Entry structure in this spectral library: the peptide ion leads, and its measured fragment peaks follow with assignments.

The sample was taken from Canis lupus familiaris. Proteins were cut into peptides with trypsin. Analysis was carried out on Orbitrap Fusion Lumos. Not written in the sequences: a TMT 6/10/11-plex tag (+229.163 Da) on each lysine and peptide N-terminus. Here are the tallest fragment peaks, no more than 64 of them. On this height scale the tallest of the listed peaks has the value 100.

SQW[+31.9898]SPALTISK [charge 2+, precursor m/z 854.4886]
230.170: 100 (tag ion)
376.276: 47 (y(1))
147.978: 40
918.450: 36 (b(6))
462.286: 35
663.330: 35 (b(3))
147.967: 33
750.363: 32 (b(4))
958.616: 31 (y(7))
1031.536: 30 (b(7))
890.455: 29 (a(6))
722.367: 29 (a(4))
147.958: 27
317.203: 24 (b(1))
845.480: 23 (precursor-H2O^2)
147.987: 23
1552.851: 22
445.261: 22 (b(2))
186.153: 20
756.530: 20
576.394: 18 (y(3))
1132.592: 17 (b(8))
147.997: 17
847.137: 15
1575.402: 14
248.181: 14
594.345: 13
229.166: 13
289.207: 13 (a(1))
734.572: 13
147.949: 13
289.664: 12
175.119: 12
278.689: 12
320.964: 11
162.608: 11
145.879: 10
182.994: 10
112.377: 8
112.030: 8
102.095: 7
102.274: 7
104.777: 6
Confidence: highly likely

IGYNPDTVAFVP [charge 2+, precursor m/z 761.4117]
677.383: 100 (b(4))
972.500: 72 (b(7)-H2O)
495.759: 40
990.513: 36 (b(7))
889.464: 32 (b(6))
296.124: 30 (internal-PDT-H2O)
1160.618: 22 (b(9))
120.080: 19 (Imm-F)
478.240: 18
1089.580: 14 (b(8))
563.340: 14 (b(3))
536.287: 13
213.087: 11 (internal-PD)
116.071: 10 (y(1))
230.170: 9 (tag ion)
445.235: 8
314.135: 8 (internal-PDT)
946.490: 8
522.290: 7
343.254: 7 (b(1))
473.250: 5
1307.691: 5 (b(10))
1061.587: 5 (a(8))
436.721: 5
215.139: 5 (y(2))
191.118: 4
646.370: 4
535.344: 4 (a(3))
676.380: 3
381.430: 3
376.276: 3
217.082: 3 (internal-DT)
681.926: 3
400.273: 3 (b(2))
395.471: 3
513.776: 3
339.194: 3
219.149: 3
768.317: 3
398.381: 3
427.673: 3
457.199: 2
244.884: 2
189.689: 2
141.642: 2
116.722: 2
100.903: 2
121.406: 2
100.583: 1
Confidence: almost certain